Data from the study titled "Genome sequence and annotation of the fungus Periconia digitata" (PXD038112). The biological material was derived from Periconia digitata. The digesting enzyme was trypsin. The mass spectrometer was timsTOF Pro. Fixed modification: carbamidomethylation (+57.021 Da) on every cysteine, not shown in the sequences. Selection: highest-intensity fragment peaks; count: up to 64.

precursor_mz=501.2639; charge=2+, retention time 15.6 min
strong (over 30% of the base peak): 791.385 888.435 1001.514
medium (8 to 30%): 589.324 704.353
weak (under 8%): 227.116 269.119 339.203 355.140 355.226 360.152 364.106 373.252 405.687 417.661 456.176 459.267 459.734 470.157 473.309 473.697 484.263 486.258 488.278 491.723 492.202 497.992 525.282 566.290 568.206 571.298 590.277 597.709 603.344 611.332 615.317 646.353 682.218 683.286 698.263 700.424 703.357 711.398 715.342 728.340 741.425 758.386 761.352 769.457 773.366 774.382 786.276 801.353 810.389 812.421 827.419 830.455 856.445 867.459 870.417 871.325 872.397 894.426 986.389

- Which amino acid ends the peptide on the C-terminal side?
  Arginine (R)

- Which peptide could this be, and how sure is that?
  LPSDTDVVR (confidence 99%)

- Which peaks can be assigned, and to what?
  373.252 -> y3 +VVR, 488.278 -> y4 +D, 589.324 -> y5 +T, 704.353 -> y6 +D, 791.385 -> y7 +S, 888.435 -> y8 +P, 728.340 -> b7, 827.419 -> b8 +V, 773.366 -> y7-H2O, 870.417 -> y8-H2O, 1001.514 -> prec